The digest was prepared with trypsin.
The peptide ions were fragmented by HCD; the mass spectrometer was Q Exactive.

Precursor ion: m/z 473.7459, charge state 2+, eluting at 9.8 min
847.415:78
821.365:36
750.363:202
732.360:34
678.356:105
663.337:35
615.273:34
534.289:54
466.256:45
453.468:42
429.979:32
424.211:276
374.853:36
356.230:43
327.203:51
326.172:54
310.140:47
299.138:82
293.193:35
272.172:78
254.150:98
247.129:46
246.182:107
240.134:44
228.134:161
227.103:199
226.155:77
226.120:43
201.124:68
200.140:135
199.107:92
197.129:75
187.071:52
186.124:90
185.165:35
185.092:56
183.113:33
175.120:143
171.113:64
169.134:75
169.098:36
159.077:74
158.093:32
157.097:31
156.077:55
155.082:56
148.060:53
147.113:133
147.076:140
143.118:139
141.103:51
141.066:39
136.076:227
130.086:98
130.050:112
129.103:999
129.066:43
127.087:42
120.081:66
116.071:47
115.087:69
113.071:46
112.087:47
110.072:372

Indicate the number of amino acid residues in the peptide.
It has 9 residues.

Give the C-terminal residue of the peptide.
K, that is, lysine.

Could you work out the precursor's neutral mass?
Neutral mass = 2 × (m/z − 1.00728) = 945.477 Da.

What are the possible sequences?
VPSETQTGK
Assignment confidence: 99%
Alternative assignments: -

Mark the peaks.
129.103 → y1-H2O
130.086 → y1-NH3
147.113 → y1
169.134 → a2
186.124 → y2-H2O
197.129 → b2
424.211 → y8++
534.289 → y5
663.337 → y6
750.363 → y7
847.415 → y8